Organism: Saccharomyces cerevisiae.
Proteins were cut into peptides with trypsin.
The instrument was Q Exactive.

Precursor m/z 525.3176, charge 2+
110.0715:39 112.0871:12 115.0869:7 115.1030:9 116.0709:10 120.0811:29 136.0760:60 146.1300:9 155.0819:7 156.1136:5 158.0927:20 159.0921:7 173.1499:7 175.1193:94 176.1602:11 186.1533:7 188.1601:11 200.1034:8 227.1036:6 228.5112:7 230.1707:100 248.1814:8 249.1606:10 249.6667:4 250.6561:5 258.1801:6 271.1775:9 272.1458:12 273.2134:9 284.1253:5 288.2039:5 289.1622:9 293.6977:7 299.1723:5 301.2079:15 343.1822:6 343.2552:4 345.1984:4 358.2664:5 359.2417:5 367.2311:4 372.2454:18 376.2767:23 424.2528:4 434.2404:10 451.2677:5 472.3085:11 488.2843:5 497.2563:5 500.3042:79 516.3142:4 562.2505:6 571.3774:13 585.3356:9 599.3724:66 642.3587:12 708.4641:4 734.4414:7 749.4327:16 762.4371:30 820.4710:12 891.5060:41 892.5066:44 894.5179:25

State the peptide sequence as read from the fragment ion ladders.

Since the precursor at m/z 525.3176 has charge 2+, its neutral mass is 1048.621 Da.

y series | from C-terminus | start H2O + H+ (19.018):
y1 175.1193: +156.1015 = R
y2 288.2039: +113.0846 = L/I
y3 451.2677: +163.0638 = Y
y(n) 749.4327: +298.1650 = a gap that this step does not resolve
Subtracting the last y ion from MH+: 300.20 = A with the terminal +229.16

b fragments, read from the N-terminus, starting with one proton (1.007):
b1 301.2079: +300.2006 = A with the terminal +229.16
b2 372.2454: +71.0375 = A
b3 500.3042: +128.0588 = Q
b4 599.3724: +99.0682 = V
b5 762.4371: +163.0647 = Y
From the final b ion to the full peptide (MH+, water subtracted): 269.18 = a gap, perhaps L/I + R

Match: (+229.16)-AAQVYIR, calculated mass 1048.623 Da. Caveat: nothing in these steps tells L from I.

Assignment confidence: confident
Fragment assignments:
175.1193	y1
288.2039	y2
451.2677	y3
749.4327	y6
301.2079	b1
372.2454	b2
500.3042	b3
599.3724	b4
762.4371	b5
158.0927	y1-NH3
271.1775	y2-NH3
434.2404	y3-NH3
273.2134	a1
472.3085	a3
571.3774	a4
734.4414	a5
516.3142	precursor-H2O²⁺
200.1034	int AQ
299.1723	int AQV
112.0871	immonium R-NH3
136.0760	immonium Y
230.1707	tag ion